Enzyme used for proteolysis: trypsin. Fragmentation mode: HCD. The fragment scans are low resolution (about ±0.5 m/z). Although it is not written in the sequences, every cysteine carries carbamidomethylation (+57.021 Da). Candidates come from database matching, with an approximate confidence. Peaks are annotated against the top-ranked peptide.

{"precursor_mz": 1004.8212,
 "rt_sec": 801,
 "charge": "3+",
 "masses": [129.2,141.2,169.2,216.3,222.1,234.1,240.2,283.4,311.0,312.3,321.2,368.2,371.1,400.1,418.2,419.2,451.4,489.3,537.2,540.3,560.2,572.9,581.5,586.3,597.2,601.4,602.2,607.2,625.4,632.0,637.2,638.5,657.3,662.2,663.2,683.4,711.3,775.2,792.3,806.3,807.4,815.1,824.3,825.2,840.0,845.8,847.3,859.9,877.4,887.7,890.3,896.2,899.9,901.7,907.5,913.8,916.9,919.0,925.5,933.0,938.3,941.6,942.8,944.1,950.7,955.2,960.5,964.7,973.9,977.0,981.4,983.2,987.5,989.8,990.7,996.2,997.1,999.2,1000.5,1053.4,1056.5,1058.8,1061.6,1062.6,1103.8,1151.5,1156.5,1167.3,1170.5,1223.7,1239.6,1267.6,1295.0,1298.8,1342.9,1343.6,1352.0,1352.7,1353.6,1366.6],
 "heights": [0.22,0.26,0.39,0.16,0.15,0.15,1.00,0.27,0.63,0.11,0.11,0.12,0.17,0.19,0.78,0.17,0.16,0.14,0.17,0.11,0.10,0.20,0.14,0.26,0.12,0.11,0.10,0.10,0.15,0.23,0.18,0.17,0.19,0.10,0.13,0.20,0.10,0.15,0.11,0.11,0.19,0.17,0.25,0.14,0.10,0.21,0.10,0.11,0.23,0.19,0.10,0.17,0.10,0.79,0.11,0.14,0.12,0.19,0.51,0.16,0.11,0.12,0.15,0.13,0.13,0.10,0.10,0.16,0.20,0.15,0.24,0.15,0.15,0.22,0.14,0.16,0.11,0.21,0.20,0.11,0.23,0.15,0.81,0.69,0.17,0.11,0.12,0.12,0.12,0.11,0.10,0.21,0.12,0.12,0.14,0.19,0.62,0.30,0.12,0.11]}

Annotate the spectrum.
y2 +SK = 234.1, y3 +S = 321.2, y4 +P = 418.2, y5 +A = 489.3, y9 = 877.4, y11 +PS = 1061.6, y28++ = 1352.0, y28+++ = 901.7, y29+++ +A = 925.5, b2 +AP = 169.2, b3 +A = 240.2, b4 +A = 311.0, b9 = 807.4, y26++ or a14 = 1267.6, y4 iso1 = 419.2

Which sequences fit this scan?
APAAPAAQETKSDGAPASDSKPSSTEAAPSSK - near certain

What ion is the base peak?
It is b3 at m/z 240.2: the first 3 residues (APA), charge 1+.